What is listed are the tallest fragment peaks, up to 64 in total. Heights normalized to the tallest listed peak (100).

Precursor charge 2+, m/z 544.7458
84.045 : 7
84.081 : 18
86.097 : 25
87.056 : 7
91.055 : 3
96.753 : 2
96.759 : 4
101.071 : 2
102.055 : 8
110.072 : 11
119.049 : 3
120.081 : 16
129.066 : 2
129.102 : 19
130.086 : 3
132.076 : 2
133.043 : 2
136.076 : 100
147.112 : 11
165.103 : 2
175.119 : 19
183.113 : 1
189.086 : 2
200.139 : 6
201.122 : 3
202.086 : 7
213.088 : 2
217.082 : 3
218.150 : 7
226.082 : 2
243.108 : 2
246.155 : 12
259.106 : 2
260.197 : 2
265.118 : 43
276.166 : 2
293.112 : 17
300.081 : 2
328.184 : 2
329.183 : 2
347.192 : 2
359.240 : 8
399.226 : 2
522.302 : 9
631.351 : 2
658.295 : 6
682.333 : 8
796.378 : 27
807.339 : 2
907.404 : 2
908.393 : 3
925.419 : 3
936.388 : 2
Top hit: YENC[Carbamidomethyl]YIAR (99%)
Mods: carbamidomethylation on C4; Precursor error: +1.3 ppm; Intensity explained: 66%; Bonds covered: 7 of 7; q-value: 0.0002; Protein match: phosphoenolpyruvate carboxykinase (GTP) (TRIADDRAFT_49773, B3RIR2); Position in protein: 58-65; Precursor neutral mass: 1087.477 Da
Peak identities: 136.076 [Imm-Y] | 265.118 [a(2)] | 796.378 [y(6)] | 86.097 [Imm-L/I] | 175.119 [y(1)] | 293.112 [b(2)] | 246.155 [y(2)] | 522.302 [y(4)] | 682.333 [y(5)] | 102.055 [Imm-E] | 359.240 [y(3)] | 84.045 [Imm-E-H2O] | 87.056 [Imm-N] | 925.419 [y(7)] | 908.393 [y(7)-NH3] | 907.404 [y(7)-H2O] | 133.043 [Imm-C(cam)]

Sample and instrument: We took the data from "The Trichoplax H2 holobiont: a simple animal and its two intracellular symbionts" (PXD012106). The sample under study is from Trichoplax sp. H2. The sample: material: whole animals. Protease: trypsin. MS/MS on Q Exactive, fragmentation by HCD.